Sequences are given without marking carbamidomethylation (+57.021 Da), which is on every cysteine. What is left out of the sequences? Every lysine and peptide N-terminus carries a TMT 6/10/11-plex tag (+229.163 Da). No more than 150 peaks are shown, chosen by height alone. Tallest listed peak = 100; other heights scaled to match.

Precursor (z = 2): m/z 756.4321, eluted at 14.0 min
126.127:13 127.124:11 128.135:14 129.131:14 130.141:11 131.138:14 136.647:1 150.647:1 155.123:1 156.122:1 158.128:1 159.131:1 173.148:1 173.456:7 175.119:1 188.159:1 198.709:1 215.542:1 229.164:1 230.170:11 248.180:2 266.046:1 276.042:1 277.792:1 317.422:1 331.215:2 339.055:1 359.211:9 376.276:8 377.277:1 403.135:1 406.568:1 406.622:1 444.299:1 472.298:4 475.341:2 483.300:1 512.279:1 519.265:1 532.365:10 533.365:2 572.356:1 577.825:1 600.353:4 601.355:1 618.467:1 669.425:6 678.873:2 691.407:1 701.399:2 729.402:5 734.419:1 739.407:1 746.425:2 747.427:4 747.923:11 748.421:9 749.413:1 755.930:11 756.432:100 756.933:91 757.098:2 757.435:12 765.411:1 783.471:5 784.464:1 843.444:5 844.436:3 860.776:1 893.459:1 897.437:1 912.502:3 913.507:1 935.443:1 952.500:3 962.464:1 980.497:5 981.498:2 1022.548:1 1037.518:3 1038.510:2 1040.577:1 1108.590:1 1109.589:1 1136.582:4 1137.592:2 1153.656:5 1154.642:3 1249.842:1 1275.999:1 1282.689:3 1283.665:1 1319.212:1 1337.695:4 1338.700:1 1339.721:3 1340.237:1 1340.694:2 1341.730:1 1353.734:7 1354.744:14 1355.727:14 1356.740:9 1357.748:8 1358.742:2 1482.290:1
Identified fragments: 376.276 -> y1 +K | 475.341 -> y2 +V | 532.365 -> y3 +G | 669.425 -> y4 +H | 783.471 -> y5 +N | 912.502 -> y6 +E | 1040.577 -> y7 +Q | 1153.656 -> y8 +L | 359.211 -> b1 +E | 472.298 -> b2 +L | 600.353 -> b3 +Q | 729.402 -> b4 +E | 843.444 -> b5 +N | 980.497 -> b6 +H | 1037.518 -> b7 +G | 519.265 -> b7++ | 1136.582 -> b8 +V | 1022.548 -> y7-H2O | 512.279 -> y7-NH3++ | 331.215 -> a1 | 444.299 -> a2 | 572.356 -> a3 | 701.399 -> a4 | 952.500 -> a6 | 1108.590 -> a8 | 747.427 -> precursor-H2O++ | 747.923 -> precursor-NH3++ | 756.432 -> precursor++ | 230.170 -> intact tag | 126.127 -> tag reporter | 127.124 -> tag reporter | 128.135 -> tag reporter | 129.131 -> tag reporter | 130.141 -> tag reporter | 131.138 -> tag reporter | 377.277 -> y1 iso1 | 533.365 -> y3 iso1 | 601.355 -> b3 iso1 | 748.421 -> precursor-NH3++ iso1 | 756.933 -> precursor++ iso1 | 757.435 -> precursor++ iso2 | 913.507 -> y6 iso1 | 981.498 -> b6 iso1 | 1109.589 -> a8 iso1 | 1137.592 -> b8 iso1
Peptide call: ELQENHGVK (prob. 0.99)
Precursor error: -0.9 ppm
Intensity explained: 75%
Backbone bonds with an ion: 8 of 8
Observed mass: 1510.850 Da
Order taken from the database: none

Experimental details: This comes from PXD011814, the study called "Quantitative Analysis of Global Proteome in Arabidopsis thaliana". Sample: Arabidopsis thaliana. Conditions of this sample: material: seedling. Enzyme: trypsin. The peptide ions were fragmented by HCD; the mass spectrometer was Q Exactive.